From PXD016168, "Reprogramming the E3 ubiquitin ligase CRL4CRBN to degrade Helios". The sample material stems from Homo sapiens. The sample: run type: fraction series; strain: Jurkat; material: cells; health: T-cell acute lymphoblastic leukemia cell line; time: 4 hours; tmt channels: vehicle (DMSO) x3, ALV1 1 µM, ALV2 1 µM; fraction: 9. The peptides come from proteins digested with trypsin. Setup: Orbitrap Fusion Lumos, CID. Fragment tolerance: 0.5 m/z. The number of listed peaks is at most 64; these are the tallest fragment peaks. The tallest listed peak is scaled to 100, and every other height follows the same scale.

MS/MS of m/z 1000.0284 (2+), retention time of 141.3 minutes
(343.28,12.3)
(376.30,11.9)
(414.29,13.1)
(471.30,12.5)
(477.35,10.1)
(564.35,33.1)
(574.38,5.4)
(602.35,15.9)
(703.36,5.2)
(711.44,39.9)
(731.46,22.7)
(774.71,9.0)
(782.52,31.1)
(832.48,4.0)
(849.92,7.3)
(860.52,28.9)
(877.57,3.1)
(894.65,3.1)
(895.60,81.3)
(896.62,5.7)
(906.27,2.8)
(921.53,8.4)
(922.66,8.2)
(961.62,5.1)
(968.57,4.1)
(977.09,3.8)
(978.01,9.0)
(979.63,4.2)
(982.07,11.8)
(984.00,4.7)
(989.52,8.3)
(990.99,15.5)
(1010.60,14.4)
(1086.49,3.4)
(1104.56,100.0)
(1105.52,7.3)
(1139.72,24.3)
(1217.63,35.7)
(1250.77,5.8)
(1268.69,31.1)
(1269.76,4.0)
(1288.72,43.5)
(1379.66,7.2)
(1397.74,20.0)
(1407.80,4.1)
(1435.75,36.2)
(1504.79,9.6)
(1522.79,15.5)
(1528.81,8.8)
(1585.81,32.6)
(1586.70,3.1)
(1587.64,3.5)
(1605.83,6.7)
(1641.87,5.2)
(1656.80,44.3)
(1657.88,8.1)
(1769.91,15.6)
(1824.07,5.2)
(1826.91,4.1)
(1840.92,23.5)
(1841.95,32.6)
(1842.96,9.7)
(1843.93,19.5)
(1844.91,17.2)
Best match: (tmt)-LAGMEEEDLAFSTK(tmt)
Chance of being right: 0.99
Not ruled out: none close
PTMs: a TMT 6/10/11-plex tag on the N-terminus and a TMT 6/10/11-plex tag on K14
Chemical formula: C82[13C]8H145N17[15N]2O29S
Mass error: +1.9 ppm
Explained intensity: 80%
Bonds covered: 13 of 13
Protein match: General transcription and DNA repair factor IIH helicase/translocase subunit XPB (ERCC3, P19447)
Protein positions: 693-706
Protein's organism: Homo sapiens
Measured neutral mass: 1998.042 Da
Residues whose order the peaks leave open: none
Matched peaks: 376.30 (y1 +K(tmt)), 477.35 (y2 +T), 564.35 (y3 +S), 711.44 (y4 +F), 782.52 (y5 +A), 895.60 (y6 +L), 1010.60 (y7 +D), 1139.72 (y8 +E), 1268.69 (y9 +E), 1397.74 (y10 +E), 1528.81 (y11 +M), 1585.81 (y12 +G), 1656.80 (y13 +A), 343.28 (b1 +(tmt)-L), 414.29 (b2 +A), 471.30 (b3 +G), 602.35 (b4 +M), 731.46 (b5 +E), 860.52 (b6 +E), 989.52 (b7 +E), 1104.56 (b8 +D), 1217.63 (b9 +L), 1288.72 (b10 +A), 1435.75 (b11 +F), 1522.79 (b12 +S), 877.57 (y6-18), 1250.77 (y9-18), 1379.66 (y10-18), 1086.49 (b8-18), 1504.79 (b12-18), 1605.83 (b13-18), 574.38 (a4), 703.36 (a5), 832.48 (a6), 961.62 (a7), 1407.80 (a11), 990.99 (parent-18^2+), 896.62 (y6 13C), 1105.52 (b8 13C), 1269.76 (y9 13C), 1586.70 (y12 13C), 1657.88 (y13 13C)